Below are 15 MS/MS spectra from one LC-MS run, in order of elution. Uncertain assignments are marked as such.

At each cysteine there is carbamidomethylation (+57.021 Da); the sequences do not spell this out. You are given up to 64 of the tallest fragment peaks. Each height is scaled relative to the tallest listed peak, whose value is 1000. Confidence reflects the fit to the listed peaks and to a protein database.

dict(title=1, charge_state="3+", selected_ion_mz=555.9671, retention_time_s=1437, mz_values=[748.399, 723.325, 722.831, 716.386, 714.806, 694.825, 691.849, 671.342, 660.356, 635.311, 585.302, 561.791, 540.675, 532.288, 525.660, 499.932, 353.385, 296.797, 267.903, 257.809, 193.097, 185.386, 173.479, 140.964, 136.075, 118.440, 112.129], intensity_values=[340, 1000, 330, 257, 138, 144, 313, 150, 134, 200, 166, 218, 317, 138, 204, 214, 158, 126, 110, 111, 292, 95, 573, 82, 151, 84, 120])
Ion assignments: 532.288 = y14(3+), 561.791 = y10(2+), 635.311 = y11(2+), 691.849 = y12(2+), 748.399 = y13(2+)
Leading candidate: AVILM[Oxidation]SHLGRPNGER
Confidence: good

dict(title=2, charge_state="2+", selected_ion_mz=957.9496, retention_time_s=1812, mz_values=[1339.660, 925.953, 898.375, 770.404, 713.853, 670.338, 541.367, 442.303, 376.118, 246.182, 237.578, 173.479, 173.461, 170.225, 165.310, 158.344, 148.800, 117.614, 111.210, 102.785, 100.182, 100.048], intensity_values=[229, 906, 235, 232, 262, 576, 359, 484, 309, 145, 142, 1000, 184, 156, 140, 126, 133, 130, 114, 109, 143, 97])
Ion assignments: 246.182 = y2, 376.118 = b3, 442.303 = y4, 541.367 = y5, 670.338 = y12(2+), 713.853 = y13(2+), 770.404 = y14(2+), 925.953 = precursor-CH4SO(2+), 1339.660 = y12
Leading candidate: MEDLSPSTHNM[Oxidation]DVPVVK
Confidence: good

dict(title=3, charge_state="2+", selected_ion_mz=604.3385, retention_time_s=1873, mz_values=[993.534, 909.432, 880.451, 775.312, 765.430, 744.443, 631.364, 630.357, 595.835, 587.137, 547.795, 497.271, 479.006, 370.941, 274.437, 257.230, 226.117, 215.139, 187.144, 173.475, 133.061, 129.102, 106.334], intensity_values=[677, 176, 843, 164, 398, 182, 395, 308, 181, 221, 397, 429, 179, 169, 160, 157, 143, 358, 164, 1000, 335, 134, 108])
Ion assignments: 129.102 = y1-H2O, 187.144 = a2, 215.139 = b2, 497.271 = y8(2+), 547.795 = y9(2+), 765.430 = y6, 880.451 = y7, 993.534 = y8
Leading candidate: LTLDFQTNKK
Confidence: good

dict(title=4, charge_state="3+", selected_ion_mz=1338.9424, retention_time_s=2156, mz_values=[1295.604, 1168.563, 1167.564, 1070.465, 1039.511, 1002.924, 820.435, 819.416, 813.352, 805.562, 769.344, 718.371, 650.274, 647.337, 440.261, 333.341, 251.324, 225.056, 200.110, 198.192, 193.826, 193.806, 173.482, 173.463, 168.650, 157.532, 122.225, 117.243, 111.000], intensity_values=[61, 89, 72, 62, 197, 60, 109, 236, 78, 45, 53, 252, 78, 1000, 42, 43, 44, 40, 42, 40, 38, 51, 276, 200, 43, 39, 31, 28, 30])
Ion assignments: 647.337 = y6, 650.274 = b6, 718.371 = y7, 813.352 = b7, 819.416 = y8, 1039.511 = y10, 1167.564 = y11, 1168.563 = y11+i, 1295.604 = y12
Leading candidate: GVSDQYYQQQQQQQQQTQFYNTQQGYTAPSTQSK
Confidence: tentative

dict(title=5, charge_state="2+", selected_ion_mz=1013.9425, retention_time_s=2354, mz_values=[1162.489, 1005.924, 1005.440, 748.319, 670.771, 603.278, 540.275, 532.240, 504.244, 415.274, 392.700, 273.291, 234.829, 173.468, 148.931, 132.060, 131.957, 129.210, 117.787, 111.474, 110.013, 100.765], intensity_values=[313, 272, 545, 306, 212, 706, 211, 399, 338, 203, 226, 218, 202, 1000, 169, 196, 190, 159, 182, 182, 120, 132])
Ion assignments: 504.244 = a5, 532.240 = b5, 603.278 = b6, 748.319 = y7, 1005.440 = precursor-NH3(2+), 1162.489 = y10
Leading candidate: [Gln->pyro-Glu]-QSLGYAYVNYHNADDGEK
Confidence: tentative

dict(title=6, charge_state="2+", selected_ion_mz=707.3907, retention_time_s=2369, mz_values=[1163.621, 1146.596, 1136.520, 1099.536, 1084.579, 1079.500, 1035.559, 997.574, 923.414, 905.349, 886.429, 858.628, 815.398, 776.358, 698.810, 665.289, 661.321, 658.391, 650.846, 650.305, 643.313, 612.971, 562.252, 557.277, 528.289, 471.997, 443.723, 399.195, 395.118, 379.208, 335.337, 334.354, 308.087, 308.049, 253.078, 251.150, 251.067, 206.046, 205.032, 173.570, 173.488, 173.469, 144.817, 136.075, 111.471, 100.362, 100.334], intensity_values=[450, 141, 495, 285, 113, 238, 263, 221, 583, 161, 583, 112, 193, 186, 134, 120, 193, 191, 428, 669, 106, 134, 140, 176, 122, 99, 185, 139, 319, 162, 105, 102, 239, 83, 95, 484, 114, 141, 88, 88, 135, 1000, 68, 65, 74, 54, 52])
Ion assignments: 136.075 = immonium Y, 251.150 = b2, 379.208 = b3, 650.846 = y11(2+), 1035.559 = y9, 1146.596 = y10-NH3, 1163.621 = y10
Leading candidate: LHQVEYALEAIK
Confidence: tentative

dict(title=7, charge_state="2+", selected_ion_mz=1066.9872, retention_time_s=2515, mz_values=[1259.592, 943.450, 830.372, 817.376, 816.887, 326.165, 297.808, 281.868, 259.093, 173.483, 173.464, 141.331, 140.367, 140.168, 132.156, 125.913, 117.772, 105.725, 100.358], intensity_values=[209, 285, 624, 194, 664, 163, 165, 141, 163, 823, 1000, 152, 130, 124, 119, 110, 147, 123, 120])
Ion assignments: 816.887 = y15(2+), 830.372 = y8, 943.450 = y9, 1259.592 = y12
Leading candidate: ELEEPFETSQIGSSAM[Oxidation]AYK
Confidence: tentative

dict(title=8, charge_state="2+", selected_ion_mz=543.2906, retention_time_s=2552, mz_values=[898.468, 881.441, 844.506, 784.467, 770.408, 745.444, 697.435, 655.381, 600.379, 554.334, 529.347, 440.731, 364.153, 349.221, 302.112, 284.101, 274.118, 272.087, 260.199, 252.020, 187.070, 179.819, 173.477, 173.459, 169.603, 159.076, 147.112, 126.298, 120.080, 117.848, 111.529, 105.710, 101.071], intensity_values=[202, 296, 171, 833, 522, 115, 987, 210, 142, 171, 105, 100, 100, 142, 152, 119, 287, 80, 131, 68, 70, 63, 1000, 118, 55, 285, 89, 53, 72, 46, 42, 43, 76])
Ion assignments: 101.071 = immonium Q, 274.118 = a2, 284.101 = b2-H2O, 302.112 = b2, 349.221 = y6(2+), 529.347 = y4, 600.379 = y5, 697.435 = y6, 784.467 = y7
Leading candidate: DWSPALQIR
Confidence: good
Further peaks fit a co-eluting peptide: DAQDTFFLK [z=2] - 147.112 = y1, 187.070 = b2, 554.334 = y4, 655.381 = y5, 770.408 = y6, 898.468 = y7

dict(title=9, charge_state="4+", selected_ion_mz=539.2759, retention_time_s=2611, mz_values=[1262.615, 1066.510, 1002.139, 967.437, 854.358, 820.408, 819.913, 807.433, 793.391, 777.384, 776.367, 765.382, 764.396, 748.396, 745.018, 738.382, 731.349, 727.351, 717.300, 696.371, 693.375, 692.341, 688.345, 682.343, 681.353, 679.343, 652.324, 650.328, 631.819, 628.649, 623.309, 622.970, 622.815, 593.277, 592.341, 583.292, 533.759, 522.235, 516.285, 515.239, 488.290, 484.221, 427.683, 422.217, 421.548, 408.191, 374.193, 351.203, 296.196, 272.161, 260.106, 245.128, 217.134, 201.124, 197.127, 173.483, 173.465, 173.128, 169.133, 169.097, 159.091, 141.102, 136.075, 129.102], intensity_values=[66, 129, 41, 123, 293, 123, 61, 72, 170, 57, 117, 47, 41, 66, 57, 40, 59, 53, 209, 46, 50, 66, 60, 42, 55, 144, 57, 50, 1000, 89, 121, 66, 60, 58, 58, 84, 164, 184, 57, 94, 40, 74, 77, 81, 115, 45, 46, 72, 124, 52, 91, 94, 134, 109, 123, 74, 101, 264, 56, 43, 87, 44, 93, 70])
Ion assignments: 129.102 = y1-H2O, 136.075 = immonium Y, 141.102 = internal AP-CO, 169.097 = internal AP, 169.133 = internal VP-CO, 173.128 = a2, 197.127 = internal VP, 201.124 = b2, 217.134 = internal PF-CO, 245.128 = internal PF, 272.161 = b3, 296.196 = internal VPV, 351.203 = b4-H2O, 408.191 = internal PFY, 421.548 = y11(3+), 427.683 = y7(2+), 484.221 = y8(2+), 488.290 = a5, 515.239 = y4, 516.285 = b5, 522.235 = internal PFYN, 533.759 = y9(2+), 583.292 = y10(2+), 622.815 = y11-H2O(2+), 623.309 = y11-NH3(2+), 631.819 = y11(2+), 679.343 = b6, 681.353 = y12(2+), 717.300 = y6, 738.382 = y13(2+), 776.367 = b7-NH3, 793.391 = b7, 819.913 = y14(2+), 854.358 = y7, 967.437 = y8, 1066.510 = y9
Leading candidate: SIAPFYNVPVVLHSDHCAK
Confidence: firm

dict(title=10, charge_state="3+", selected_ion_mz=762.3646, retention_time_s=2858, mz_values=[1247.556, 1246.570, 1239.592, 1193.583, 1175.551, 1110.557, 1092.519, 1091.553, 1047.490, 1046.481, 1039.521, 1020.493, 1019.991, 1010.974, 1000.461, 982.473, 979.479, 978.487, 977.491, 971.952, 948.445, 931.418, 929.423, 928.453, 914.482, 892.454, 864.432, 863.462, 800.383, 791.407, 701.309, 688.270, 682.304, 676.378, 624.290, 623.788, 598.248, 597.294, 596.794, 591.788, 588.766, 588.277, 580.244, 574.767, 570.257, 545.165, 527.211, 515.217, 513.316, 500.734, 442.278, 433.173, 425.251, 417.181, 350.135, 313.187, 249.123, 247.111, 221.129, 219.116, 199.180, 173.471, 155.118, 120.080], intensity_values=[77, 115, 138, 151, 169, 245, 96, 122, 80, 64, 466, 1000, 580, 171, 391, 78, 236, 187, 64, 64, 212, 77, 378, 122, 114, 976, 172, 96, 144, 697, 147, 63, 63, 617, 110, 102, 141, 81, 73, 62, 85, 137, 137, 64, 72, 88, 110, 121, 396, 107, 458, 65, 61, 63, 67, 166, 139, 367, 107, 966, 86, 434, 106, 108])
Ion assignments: 120.080 = immonium F, 219.116 = a2, 221.129 = internal FT-CO, 247.111 = b2, 249.123 = internal FT, 313.187 = internal PSK, 350.135 = internal DYA, 425.251 = y4-NH3, 442.278 = y4, 513.316 = y5, 527.211 = internal FTDY, 623.788 = b11(2+), 624.290 = b11(2+)+i, 676.378 = y6, 701.309 = internal PSKPMC, 791.407 = y7, 892.454 = y8, 1019.991 = y18(2+), 1020.493 = y18(2+)+i, 1039.521 = y9, 1046.481 = b9, 1047.490 = b9+i, 1110.557 = y10, 1239.592 = y11, 1246.570 = b11
Leading candidate: M[Oxidation]VPSKPMCVEAFTDYAPLGR
Confidence: good

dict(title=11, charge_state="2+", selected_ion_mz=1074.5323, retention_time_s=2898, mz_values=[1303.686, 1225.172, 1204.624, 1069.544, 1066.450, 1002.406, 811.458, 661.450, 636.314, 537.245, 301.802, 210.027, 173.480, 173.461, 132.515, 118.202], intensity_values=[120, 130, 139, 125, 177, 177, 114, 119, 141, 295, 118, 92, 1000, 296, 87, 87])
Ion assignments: 537.245 = y5, 636.314 = y6, 1204.624 = y11, 1303.686 = y12
Leading candidate: DANLNTSEVNEVILVGGM[Oxidation]TR
Confidence: tentative

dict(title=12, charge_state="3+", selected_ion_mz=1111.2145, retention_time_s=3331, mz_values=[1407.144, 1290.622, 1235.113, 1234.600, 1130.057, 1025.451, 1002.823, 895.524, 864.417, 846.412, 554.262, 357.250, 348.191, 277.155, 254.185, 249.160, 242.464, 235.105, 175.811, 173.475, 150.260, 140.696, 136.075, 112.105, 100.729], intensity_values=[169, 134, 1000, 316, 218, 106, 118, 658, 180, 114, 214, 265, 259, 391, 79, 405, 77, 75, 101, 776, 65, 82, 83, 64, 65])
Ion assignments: 136.075 = immonium Y, 249.160 = a2, 277.155 = b2, 348.191 = b3, 357.250 = y3, 864.417 = b8, 895.524 = y8
Leading candidate: YLAATSEQPISAFHSNEWFEQPAEQLPIK
Confidence: tentative

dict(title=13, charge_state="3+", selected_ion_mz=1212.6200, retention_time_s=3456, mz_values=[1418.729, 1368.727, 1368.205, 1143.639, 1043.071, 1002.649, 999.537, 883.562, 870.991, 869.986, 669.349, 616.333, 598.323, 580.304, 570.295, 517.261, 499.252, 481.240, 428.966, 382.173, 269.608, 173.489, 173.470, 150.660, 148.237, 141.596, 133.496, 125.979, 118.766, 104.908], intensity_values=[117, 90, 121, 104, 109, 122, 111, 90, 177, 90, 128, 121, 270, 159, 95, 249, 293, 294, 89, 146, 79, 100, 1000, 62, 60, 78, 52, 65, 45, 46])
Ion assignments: 499.252 = b6-H2O, 517.261 = b6, 598.323 = b7-H2O, 616.333 = b7, 869.986 = y17(2+), 883.562 = y9, 1043.071 = y20(2+), 1368.727 = y14-NH3
Leading candidate: ASGTTVVADTGDFESIAQFKPQDATTNPSLILAAAK
Confidence: tentative

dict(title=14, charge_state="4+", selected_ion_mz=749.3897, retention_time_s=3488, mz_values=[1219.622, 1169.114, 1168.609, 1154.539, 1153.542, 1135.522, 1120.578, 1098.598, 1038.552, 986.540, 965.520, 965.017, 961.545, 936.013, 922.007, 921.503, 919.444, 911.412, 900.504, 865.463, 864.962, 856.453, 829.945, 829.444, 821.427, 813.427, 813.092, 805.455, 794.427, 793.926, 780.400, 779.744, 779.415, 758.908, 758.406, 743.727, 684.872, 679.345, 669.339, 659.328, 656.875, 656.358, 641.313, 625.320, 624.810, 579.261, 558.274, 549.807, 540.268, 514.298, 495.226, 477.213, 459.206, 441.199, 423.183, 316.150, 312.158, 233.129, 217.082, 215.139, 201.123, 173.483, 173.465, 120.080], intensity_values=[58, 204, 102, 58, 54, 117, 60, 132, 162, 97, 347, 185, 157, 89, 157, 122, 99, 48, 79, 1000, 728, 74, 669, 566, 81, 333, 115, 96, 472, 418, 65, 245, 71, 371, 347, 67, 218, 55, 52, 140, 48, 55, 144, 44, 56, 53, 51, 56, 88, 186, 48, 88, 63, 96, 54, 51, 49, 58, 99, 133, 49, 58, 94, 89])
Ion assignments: 120.080 = immonium F, 201.123 = internal LS, 215.139 = a2, 217.082 = internal SE, 312.158 = b3-H2O, 316.150 = internal SEV, 441.199 = b4-H2O, 459.206 = b4, 495.226 = internal PYFS, 514.298 = y5, 540.268 = b5-H2O, 549.807 = y10(2+), 558.274 = b5, 641.313 = b6-H2O, 656.358 = y12(2+), 659.328 = b6, 679.345 = internal PYFSIA, 684.872 = y13(2+), 758.406 = y14(2+), 758.908 = y14(2+)+i, 779.415 = y22(3+), 793.926 = y15(2+), 794.427 = y15(2+)+i, 805.455 = y7, 813.092 = y23(3+), 829.444 = y16(2+), 829.945 = y16(2+)+i, 856.453 = y17-NH3(2+), 864.962 = y17(2+), 865.463 = y17(2+)+i, 919.444 = b8, 921.503 = y18(2+), 922.007 = y18(2+)+i, 961.545 = y9, 965.017 = y19(2+), 965.520 = y19(2+)+i, 1038.552 = y20(2+), 1098.598 = y10, 1135.522 = b10-H2O, 1153.542 = b10, 1154.539 = b10+i, 1168.609 = y22(2+), 1169.114 = y22(2+)+i
Leading candidate: ELSEVTPYFSIAAAFGNVHGVYKPGNVK
Confidence: firm

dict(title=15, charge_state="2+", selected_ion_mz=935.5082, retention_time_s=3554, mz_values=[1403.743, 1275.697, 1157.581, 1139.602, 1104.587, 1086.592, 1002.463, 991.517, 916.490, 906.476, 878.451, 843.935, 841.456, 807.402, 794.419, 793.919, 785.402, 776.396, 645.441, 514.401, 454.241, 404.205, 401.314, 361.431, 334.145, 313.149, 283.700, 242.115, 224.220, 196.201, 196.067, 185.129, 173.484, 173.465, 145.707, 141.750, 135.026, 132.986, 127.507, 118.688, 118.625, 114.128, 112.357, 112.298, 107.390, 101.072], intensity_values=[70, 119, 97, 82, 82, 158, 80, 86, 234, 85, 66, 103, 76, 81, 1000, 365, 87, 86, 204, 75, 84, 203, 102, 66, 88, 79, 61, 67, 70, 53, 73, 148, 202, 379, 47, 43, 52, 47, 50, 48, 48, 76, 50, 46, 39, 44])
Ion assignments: 185.129 = b2, 785.402 = y15-NH3(2+), 793.919 = y15(2+), 841.456 = b10, 916.490 = y7, 1086.592 = y9
Leading candidate: AIVPSGASTGIWEALELR
Confidence: fair

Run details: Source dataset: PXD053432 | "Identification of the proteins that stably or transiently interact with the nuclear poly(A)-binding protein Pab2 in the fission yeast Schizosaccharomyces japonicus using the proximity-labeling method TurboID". This one is from Schizosaccharomyces japonicus. The study asks which proteins stably or transiently associate with the nuclear poly(A)-binding protein Pab2 in fission yeast Schizosaccharomyces japonicus, as part of work on Pab2's role in centromeric heterochromatin. Biotinylated proteins from a strain expressing Pab2-TurboID were compared with those from the untagged parental strain. Cells lysed in RIPA buffer; biotinylated proteins captured on streptavidin beads, trypsin-digested, desalted on SOLAµ plates; label-free nanoLC-MS/MS (Easy-nLC 1200, 60-min C18 gradient) on Orbitrap Fusion; MaxQuant search. Experimental condition: material: vegetative cells; genotype: Pab2-TurboID fusion; treatment: bait: Pab2-TurboID proximity labeling; extract: streptavidin enrichment of biotinylated proteins. Proteolysis: trypsin. Spectra from Orbitrap Fusion, fragmentation method HCD.